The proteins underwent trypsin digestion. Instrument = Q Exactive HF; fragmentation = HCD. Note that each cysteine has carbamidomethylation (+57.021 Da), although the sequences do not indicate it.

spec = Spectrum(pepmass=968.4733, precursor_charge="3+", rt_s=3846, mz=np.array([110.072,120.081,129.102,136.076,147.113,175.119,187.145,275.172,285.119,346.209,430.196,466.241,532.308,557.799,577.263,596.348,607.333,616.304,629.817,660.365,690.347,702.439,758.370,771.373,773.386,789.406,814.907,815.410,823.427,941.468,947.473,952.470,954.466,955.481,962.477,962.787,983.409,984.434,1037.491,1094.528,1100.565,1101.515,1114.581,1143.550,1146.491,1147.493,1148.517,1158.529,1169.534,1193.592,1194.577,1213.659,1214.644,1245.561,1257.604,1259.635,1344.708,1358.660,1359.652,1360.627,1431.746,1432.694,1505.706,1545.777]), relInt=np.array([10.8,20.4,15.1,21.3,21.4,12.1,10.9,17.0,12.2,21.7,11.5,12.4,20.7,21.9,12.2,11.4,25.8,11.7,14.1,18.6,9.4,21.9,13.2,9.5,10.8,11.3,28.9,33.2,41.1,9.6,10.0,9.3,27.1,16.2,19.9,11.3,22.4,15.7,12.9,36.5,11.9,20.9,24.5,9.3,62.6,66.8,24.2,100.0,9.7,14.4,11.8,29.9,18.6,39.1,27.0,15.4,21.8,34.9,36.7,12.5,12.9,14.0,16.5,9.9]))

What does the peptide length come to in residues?
It has 27 residues.

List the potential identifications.
LPILHQPADEVMSNTVGM(+15.99)MYQSVAGAK
Assignment confidence: 0.85
Alternatives: LPILHQPADEVMSNTVGMM(+15.99)YQSVAGAK (confidence 0.15)
Same sequence; the site is what is uncertain.

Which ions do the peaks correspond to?
H immonium 110.072
y(1)-H2O 129.102
Y immonium 136.076
y(1) 147.113
y(3) 275.172
y(4) 346.209
y(6) 532.308
b(10)(2+) 557.799
b(11)(2+) 607.333
y(7) 660.365
b(6) 702.439
y(15)-H2O(2+) 771.373
b(14)(2+) 773.386
b(15)-H2O(2+) 814.907
b(15)-NH3(2+) 815.410
y(8) 823.427
y(9) 954.466
prec-H2O(3+) 962.477
prec-NH3(3+) 962.787
y(11)-CH4SO 1094.528
y(10) 1101.515
b(10) 1114.581
y(11) 1158.529
b(11) 1213.659
y(12) 1257.604
b(12) 1344.708
y(13) 1358.660
y(13)+i 1359.652
b(13) 1431.746
b(14) 1545.777